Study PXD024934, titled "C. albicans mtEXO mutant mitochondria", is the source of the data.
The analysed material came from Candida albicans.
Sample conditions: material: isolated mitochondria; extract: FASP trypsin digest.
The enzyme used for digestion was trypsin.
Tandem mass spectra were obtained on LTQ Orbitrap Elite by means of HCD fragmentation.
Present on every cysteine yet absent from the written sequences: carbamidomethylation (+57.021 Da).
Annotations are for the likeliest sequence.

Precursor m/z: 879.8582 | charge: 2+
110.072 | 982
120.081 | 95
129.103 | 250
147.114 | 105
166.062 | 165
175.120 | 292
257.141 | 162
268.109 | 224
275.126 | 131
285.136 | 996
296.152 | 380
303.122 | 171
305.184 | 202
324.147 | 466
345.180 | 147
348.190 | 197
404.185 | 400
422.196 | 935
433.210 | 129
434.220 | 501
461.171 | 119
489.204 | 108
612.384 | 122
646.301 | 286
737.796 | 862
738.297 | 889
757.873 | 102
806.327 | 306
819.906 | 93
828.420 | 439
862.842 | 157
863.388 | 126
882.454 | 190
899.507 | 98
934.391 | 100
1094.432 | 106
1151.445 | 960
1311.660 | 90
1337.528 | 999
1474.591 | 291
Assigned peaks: 175.120 [y1+]; 434.220 [y3+]; 646.301 [y5+]; 806.327 [y6+]; 934.391 [y7+]; 1094.432 [y8+]; 1151.445 [y9+]; 1337.528 [y10+]; 1474.591 [y11+]; 737.796 [y11++]; 285.136 [b2+]; 422.196 [b3+]; 404.185 [b3-H2O+]; 257.141 [a2+]; 275.126 [int. HH]; 296.152 [int. HW-CO]; 324.147 [int. HW]; 110.072 [immonium H]; 120.081 [immonium F]; 738.297 [y11++ M+1]
Rank 1: FHHWGCQCPDCVR
Estimated confidence: 99%
Formula: C74H103N25O20S3; Calculated monoisotopic mass: 1757.6973 Da; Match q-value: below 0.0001; Organism: Candida albicans; Precursor neutral mass: 1757.702 Da